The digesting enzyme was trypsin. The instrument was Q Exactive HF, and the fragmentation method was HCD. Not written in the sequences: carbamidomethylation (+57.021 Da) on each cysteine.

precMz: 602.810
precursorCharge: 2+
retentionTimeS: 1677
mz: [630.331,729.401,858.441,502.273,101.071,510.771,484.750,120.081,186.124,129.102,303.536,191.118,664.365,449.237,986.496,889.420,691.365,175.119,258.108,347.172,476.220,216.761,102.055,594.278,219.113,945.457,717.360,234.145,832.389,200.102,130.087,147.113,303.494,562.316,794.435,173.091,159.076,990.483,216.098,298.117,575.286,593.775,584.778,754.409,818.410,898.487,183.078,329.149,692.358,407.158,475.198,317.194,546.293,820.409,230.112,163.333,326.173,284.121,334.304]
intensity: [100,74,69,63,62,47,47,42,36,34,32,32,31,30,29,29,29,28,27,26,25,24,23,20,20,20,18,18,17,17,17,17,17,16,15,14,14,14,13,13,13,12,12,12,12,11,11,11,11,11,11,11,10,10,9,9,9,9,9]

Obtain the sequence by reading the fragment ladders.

Precursor (2+) at m/z 602.810: neutral mass 1203.605 Da.

The y series goes from the C-terminus, and its starting value is water plus a proton (19.018):
y1 175.119: +156.101 = R
y3 317.194: +142.075 = possibly A + A
y5 502.273: +185.079 = perhaps A + N, or G + Q (order unknown)
y6 630.331: +128.058 = Q
y7 729.401: +99.070 = V
y8 858.441: +129.040 = E
y9 986.496: +128.055 = Q
Gap between the last y ion and the whole peptide (MH+): 218.12 = perhaps A + F (order unknown)

b-ion series, N-terminus onward, starting at 1.007 (a proton):
b2 219.113: +218.106 = perhaps A + F (order unknown)
b3 347.172: +128.059 = Q
b4 476.220: +129.048 = E
b5 575.286: +99.066 = V

Reading, N- to C-terminus: <218.106>QEVQ<185.079><142.075>R (unresolved stretches are given as masses).

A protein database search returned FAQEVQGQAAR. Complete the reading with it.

FA accounts for the 218.106 gap (calc. 218.106).
GQ accounts for the 185.079 gap (calc. 185.080).
AA accounts for the 142.075 gap (calc. 142.074).
The peptide's calculated mass is 1203.600 Da.

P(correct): 0.99
Assignments:
101.071 Imm-Q
102.055 Imm-E
120.081 Imm-F
175.119 y(1)
191.118 a(2)
200.102 AQ internal
219.113 b(2)
230.112 QE-CO internal
258.108 QE internal
317.194 y(3)
347.172 b(3)
476.220 b(4)
484.750 y(9)-H2O²⁺
502.273 y(5)
575.286 b(5)
630.331 y(6)
729.401 y(7)
858.441 y(8)
986.496 y(9)